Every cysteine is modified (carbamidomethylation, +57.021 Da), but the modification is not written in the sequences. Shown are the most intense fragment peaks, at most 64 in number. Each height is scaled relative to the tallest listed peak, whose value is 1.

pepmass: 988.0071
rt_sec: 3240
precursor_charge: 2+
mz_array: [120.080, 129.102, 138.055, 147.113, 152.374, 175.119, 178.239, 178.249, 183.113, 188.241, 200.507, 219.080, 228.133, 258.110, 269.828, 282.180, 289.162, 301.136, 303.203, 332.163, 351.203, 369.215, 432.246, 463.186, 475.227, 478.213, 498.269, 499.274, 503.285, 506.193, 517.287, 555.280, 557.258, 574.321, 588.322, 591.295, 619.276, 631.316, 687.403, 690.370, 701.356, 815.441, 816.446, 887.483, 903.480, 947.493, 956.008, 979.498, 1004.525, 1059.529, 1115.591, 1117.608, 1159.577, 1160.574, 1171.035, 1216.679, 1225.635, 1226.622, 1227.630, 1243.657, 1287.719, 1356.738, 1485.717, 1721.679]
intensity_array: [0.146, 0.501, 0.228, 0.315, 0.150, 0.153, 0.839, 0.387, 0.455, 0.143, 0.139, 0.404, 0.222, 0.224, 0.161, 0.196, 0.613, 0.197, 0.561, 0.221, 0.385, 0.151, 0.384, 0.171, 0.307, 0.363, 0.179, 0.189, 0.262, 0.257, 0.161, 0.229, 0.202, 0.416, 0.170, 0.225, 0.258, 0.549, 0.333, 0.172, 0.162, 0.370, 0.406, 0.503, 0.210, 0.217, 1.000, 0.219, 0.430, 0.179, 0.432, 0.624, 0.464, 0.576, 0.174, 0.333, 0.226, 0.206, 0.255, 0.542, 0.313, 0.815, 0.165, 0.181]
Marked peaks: none made
Putative peptide: unidentified
Measured neutral mass: 1974.000 Da

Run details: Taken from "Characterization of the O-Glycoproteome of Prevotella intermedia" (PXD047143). Material from Prevotella intermedia ATCC 25611 = DSM 20706 was analysed. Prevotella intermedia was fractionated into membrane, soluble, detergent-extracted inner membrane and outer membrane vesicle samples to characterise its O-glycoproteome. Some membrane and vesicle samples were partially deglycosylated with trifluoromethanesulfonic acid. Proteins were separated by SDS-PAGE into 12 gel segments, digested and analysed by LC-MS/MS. Conditions of this sample: strain: ATCC 25611. Enzymatic digestion was performed using trypsin. Instrument: Orbitrap Fusion Lumos (fragmentation by HCD).